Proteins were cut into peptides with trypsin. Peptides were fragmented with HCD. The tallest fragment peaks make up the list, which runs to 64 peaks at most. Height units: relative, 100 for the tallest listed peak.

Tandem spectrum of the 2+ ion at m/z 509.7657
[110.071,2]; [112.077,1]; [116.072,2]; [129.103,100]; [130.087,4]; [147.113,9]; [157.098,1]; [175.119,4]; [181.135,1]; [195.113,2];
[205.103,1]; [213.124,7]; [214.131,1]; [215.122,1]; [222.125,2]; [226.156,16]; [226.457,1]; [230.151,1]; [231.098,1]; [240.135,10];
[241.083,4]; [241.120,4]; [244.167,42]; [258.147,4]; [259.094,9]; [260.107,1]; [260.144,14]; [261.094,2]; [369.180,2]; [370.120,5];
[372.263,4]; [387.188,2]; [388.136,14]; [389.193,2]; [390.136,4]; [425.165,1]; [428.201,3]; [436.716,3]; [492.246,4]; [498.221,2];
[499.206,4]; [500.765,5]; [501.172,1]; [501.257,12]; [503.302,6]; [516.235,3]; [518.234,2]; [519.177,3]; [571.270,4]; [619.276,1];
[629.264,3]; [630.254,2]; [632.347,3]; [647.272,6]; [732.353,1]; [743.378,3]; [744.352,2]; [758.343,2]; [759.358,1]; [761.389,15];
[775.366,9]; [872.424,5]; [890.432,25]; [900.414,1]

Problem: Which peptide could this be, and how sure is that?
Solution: KEEEMKPK
Confidence in the match: near certain

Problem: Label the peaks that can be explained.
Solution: 129.103 y1-18, 130.087 y1-17, 147.113 y1, 226.156 y2-18, 230.151 a2, 231.098 int EE-28, 240.135 b2-18, 241.083 int EE-18, 241.120 b2-17, 244.167 y2, 258.147 b2, 259.094 int EE, 260.144 int MK, 261.094 int EM, 369.180 b3-18, 372.263 y3, 387.188 b3, 388.136 int EEE, 390.136 int EEM, 428.201 b7-17(2+), 436.716 b7(2+), 498.221 b4-18, 499.206 b4-17, 500.765 prec-18(2+), 501.257 prec-17(2+), 503.302 y4, 516.235 b4, 519.177 int EEEM, 619.276 a5, 629.264 b5-18, 630.254 b5-17, 632.347 y5, 647.272 b5, 743.378 y6-18, 744.352 y6-17, 758.343 b6-17, 761.389 y6, 775.366 b6, 872.424 b7, 890.432 y7

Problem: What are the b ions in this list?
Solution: b2, b3, b4, b5, b6 and b7.